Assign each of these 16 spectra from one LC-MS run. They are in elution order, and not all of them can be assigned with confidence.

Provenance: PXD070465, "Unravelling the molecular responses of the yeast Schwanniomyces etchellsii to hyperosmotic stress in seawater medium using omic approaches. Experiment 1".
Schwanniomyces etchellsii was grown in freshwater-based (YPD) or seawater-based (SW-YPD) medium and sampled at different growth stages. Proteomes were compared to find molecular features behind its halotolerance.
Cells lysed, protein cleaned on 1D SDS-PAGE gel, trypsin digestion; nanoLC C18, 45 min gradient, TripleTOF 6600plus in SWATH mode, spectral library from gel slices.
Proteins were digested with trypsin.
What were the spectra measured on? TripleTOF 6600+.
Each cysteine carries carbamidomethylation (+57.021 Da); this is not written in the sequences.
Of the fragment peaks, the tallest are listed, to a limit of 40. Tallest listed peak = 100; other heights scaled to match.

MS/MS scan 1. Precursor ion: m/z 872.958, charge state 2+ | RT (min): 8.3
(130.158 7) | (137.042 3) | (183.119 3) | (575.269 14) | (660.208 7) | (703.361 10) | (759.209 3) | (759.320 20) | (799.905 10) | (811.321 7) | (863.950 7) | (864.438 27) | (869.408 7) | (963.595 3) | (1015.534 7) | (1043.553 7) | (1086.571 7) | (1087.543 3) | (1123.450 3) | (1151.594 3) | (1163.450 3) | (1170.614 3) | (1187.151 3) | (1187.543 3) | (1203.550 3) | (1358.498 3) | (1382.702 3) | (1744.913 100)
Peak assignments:
mz,ion
575.269,y5
703.361,y6
1015.534,y10
1086.571,y11
1382.702,b14
799.905,b16^2
863.950,prec-H2O^2
864.438,prec-NH3^2
Putative peptide: QSVTDKAAAAVKPDSEK (confidence 90%)

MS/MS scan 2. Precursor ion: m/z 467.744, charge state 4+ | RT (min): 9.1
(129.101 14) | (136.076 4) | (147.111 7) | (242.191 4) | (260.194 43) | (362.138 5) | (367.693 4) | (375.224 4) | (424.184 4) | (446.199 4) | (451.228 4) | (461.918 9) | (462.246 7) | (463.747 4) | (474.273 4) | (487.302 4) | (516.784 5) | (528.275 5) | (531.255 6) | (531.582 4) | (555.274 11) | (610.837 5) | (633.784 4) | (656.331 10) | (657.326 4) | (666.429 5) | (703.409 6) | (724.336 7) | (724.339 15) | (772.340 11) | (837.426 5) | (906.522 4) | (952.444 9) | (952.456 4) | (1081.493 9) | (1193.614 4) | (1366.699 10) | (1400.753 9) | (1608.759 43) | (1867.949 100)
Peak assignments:
mz,ion
147.111,y1
260.194,y2
375.224,y3
724.336,b6
837.426,b7
952.444,b8
1081.493,b9
633.784,b11^2
1608.759,b14
129.101,y1-H2O
1867.949,prec
Putative peptide: HRTAEEIDEANKVDIK (confidence 99%)

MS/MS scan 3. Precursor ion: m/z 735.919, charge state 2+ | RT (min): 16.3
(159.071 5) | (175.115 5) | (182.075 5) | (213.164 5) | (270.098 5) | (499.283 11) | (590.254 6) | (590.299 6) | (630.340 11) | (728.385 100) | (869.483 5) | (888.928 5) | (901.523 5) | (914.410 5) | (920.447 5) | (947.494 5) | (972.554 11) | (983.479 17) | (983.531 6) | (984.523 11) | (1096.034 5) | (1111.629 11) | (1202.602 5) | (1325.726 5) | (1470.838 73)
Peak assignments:
mz,ion
499.283,y5
869.483,y9
983.531,y10
1111.629,y11
213.164,b2
901.523,b8
972.554,b9
Putative peptide: LVFKNEGLAPPSAK (confidence 90%)

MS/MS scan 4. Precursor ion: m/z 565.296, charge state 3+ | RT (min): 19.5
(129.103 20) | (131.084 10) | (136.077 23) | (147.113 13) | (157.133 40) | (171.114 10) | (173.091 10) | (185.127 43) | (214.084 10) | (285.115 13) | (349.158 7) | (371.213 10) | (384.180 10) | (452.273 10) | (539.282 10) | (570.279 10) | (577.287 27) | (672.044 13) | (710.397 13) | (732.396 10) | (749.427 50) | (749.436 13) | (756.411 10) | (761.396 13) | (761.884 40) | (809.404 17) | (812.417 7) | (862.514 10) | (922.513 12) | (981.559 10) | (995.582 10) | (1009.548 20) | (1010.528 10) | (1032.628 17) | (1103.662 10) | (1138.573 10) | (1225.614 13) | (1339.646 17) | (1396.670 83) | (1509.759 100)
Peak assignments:
mz,ion
809.404,y6
922.513,y7
1009.548,y8
1138.573,y9
1225.614,y10
1339.646,y11
1396.670,y12
1509.759,y13
185.127,b2
539.282,b6-NH3
157.133,a2
171.114,LG internal
136.077,imm. Y
Putative peptide: ALLGNSESLDEVYKR (confidence 99%)

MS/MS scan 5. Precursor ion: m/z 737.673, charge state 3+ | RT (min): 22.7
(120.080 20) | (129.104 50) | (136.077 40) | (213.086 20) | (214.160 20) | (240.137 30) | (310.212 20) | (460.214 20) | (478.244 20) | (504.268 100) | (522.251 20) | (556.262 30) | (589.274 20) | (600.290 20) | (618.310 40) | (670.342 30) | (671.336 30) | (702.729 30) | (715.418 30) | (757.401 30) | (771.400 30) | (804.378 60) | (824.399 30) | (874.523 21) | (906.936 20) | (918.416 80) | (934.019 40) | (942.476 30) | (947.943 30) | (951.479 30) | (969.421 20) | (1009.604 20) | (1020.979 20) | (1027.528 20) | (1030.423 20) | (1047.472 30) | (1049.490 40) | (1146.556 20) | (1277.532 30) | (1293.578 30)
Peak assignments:
mz,ion
504.268,y4
618.310,y5
804.378,y6
918.416,y7
1047.472,y8
670.342,b6
771.400,b7
1293.578,b11
600.290,y5-H2O
1030.423,y8-NH3
240.137,b2-H2O
213.086,DP internal
136.077,imm. Y
Putative peptide: EKDPSLTYTEENWNPMTR (confidence 90%)

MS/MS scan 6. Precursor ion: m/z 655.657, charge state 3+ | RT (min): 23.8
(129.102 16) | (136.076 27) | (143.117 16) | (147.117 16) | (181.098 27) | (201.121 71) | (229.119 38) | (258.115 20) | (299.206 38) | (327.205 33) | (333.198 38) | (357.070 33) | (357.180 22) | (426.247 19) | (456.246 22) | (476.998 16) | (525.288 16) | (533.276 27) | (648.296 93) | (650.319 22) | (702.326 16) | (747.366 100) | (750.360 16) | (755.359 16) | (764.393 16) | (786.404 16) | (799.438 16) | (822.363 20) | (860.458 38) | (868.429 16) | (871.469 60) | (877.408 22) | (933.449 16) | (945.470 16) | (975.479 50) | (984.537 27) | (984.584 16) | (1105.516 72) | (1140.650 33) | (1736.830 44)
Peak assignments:
mz,ion
333.198,y2
533.276,y4
648.296,y5
747.366,y6
860.458,y7
975.479,y8
755.359,y12^2
1736.830,y14
933.449,y15^2
229.119,b2
357.180,b3
456.246,b4
1105.516,b9
129.102,y1-H2O
201.121,a2
136.076,imm. Y
Putative peptide: VEQVKDYQDIVDAEWK (confidence 99%)

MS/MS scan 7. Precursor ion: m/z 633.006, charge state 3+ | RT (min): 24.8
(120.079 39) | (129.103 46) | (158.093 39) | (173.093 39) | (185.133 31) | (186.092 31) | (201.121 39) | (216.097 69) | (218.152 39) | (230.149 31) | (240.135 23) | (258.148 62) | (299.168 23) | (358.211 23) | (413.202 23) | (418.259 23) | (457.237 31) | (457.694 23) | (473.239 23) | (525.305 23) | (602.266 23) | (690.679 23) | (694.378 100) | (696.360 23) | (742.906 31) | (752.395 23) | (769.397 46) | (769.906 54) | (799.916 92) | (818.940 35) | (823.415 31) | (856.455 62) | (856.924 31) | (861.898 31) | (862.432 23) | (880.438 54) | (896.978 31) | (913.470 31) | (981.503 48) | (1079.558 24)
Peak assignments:
mz,ion
218.152,y2
799.916,y15^2
856.455,y16^2
299.168,b3
201.121,y2-NH3
158.093,a2
Putative peptide: NALNALVDTVKDPEAQAK (confidence 60%)

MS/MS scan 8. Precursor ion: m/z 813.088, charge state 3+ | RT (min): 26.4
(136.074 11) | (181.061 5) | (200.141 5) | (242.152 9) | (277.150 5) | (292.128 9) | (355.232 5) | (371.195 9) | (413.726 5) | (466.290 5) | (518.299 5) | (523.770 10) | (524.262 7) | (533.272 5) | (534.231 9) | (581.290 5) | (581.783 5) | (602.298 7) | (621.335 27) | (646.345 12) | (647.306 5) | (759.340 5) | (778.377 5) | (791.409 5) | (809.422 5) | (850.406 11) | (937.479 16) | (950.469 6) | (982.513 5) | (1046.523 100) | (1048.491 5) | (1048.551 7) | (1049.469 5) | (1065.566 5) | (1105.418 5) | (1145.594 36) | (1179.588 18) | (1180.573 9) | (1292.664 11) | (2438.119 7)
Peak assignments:
mz,ion
621.335,y5
850.406,y7
1046.523,y9
523.770,y9^2
1145.594,y10
242.152,b2
355.232,b3
518.299,b4
646.345,b5
809.422,b6
937.479,b7
1179.588,b9
1292.664,b10
791.409,b6-H2O
1048.491,b8-NH3
292.128,YQ internal
534.231,YQQN internal
136.074,imm. Y
Putative peptide: QILYQYQQNIVPVNDPVYSR (confidence 99%)

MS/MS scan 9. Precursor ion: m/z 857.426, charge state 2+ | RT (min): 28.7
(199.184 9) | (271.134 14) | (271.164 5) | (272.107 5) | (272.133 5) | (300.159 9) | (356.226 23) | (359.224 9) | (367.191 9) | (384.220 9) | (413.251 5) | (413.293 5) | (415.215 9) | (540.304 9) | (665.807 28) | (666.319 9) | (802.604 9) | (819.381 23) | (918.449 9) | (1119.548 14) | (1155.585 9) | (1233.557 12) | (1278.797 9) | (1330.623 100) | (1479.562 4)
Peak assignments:
mz,ion
819.381,y7
918.449,y8
1233.557,y10
1330.623,y11
665.807,y11^2
271.134,b3
384.220,b4
367.191,b4-NH3
356.226,a4
Putative peptide: VGNLPWEVTEDDLAR (confidence 90%)

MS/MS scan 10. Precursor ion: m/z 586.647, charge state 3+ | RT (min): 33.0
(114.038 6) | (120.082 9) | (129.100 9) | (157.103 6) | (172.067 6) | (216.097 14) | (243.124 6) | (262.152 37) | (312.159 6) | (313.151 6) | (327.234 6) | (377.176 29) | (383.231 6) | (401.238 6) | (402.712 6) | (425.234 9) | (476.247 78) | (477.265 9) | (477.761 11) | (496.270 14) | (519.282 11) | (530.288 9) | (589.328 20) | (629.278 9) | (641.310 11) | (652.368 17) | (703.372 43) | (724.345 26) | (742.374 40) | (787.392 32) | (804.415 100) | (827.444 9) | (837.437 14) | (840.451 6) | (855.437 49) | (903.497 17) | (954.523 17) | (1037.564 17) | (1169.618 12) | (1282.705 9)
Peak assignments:
mz,ion
262.152,y2
377.176,y3
476.247,y4
589.328,y5
703.372,y6
804.415,y7
402.712,y7^2
903.497,y8
425.234,b4
641.310,b6
742.374,b7
855.437,b8
954.523,b9
1169.618,b11
1282.705,b12
787.392,y7-NH3
724.345,b7-H2O
837.437,b8-H2O
1037.564,b10-H2O
827.444,a8
216.097,TN internal
629.278,PDVTDT internal
Putative peptide: IPDVTDTLVTNLVDSR (confidence 99%)

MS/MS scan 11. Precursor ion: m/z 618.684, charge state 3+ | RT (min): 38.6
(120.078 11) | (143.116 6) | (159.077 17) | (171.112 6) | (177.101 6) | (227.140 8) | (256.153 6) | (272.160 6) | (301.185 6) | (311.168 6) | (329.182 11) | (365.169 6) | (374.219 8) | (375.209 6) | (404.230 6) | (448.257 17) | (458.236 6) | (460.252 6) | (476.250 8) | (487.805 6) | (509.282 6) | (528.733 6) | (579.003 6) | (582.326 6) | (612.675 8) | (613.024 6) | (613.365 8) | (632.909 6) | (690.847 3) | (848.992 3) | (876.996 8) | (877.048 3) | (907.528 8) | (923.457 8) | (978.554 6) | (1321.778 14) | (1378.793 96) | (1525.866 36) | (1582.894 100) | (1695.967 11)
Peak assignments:
mz,ion
1321.778,y12
1378.793,y13
1525.866,y14
1582.894,y15
1695.967,y16
876.996,y17^2
159.077,b2
272.160,b3
329.182,b4
476.250,b5
907.528,y7-NH3
978.554,y8-NH3
311.168,b4-H2O
458.236,b5-H2O
301.185,a4
448.257,a5
612.675,prec-H2O^3
143.116,GL-CO internal
171.112,GL internal
120.078,imm. F
Putative peptide: TGLGFGGGVLASVLFFRR (confidence 90%)

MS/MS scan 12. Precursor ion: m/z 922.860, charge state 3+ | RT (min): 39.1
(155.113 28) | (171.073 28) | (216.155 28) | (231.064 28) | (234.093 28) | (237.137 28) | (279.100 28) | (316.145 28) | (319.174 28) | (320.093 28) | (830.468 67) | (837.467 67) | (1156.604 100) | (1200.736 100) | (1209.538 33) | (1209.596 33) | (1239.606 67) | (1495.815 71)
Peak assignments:
mz,ion
1200.736,y10
1156.604,b11
1495.815,b14
Putative peptide: NSTGPRPSLFVPELAFDLLVKPQIK (confidence 45%) / NSTGPRPSLFVPELAFDILVKPQIK (confidence 10%)
Mass alone cannot separate the I and L versions.

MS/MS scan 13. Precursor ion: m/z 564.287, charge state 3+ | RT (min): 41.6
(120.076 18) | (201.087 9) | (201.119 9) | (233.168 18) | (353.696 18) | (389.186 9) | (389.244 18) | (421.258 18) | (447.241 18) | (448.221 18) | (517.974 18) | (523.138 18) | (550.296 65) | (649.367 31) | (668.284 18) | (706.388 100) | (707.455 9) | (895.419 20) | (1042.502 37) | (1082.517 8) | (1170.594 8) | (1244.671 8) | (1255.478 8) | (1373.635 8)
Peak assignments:
mz,ion
421.258,y3
550.296,y4
649.367,y5
668.284,b5
895.419,b7
1042.502,b8
233.168,a2
Putative peptide: LFDEYLNFVEVFR (confidence 90%)

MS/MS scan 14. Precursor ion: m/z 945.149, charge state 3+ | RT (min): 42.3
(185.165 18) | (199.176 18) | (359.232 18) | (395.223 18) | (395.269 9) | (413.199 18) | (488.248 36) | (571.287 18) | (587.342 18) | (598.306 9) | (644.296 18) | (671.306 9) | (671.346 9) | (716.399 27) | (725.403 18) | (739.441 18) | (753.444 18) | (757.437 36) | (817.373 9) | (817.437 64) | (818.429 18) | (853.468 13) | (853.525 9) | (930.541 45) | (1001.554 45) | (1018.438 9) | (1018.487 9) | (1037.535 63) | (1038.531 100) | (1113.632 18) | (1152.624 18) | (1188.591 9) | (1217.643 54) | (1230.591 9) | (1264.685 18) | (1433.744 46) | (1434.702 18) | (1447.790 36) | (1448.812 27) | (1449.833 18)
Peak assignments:
mz,ion
587.342,y5
716.399,y6
817.437,y7
930.541,y8
1001.554,y9
1217.643,y11
1433.744,y13
757.437,b7
1188.591,b11
Putative peptide: GIKDMLVENGMLVSESEALTEDLIAR (confidence 90%)

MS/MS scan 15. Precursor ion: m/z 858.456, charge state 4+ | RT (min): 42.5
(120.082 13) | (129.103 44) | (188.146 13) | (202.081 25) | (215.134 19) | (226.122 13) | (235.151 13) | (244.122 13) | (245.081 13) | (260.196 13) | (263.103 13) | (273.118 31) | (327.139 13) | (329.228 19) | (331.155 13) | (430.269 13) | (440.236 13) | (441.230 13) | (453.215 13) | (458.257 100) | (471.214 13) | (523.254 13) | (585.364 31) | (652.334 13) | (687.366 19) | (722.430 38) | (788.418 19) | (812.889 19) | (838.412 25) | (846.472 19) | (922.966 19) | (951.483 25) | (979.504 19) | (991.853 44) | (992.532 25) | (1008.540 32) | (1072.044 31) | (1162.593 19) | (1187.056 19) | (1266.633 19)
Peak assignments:
mz,ion
260.196,y2
585.364,y5
722.430,y6
1008.540,y9
922.966,y16^2
979.504,y17^2
991.853,y26^3
458.257,b4
687.366,b18^3
1162.593,b20^2
129.103,y1-H2O
226.122,b2-H2O
441.230,b4-NH3
1072.044,b19-H2O^2
120.082,imm. F
Putative peptide: DKLTPTIEFVTDIIKSEETYVNTAHPDLLK (confidence 90%)

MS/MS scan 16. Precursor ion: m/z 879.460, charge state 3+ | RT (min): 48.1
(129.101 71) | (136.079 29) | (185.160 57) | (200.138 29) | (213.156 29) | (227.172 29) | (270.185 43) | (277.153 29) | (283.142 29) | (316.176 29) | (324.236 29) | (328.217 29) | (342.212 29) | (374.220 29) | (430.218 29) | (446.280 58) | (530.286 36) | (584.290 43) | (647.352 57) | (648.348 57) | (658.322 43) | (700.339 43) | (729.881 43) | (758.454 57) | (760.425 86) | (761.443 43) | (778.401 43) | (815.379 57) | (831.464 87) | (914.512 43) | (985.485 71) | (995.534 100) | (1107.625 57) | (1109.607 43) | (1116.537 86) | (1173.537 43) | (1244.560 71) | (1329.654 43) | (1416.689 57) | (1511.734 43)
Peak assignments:
mz,ion
446.280,y4
647.352,y6
760.425,y7
831.464,y8
1107.625,y10
213.156,b2
815.379,b7
985.485,b9
1116.537,b10
1244.560,b11
1416.689,b13
1511.734,b14-H2O
Putative peptide: LVDCPVMGIMQATLLYALSNGTIR (confidence 90%)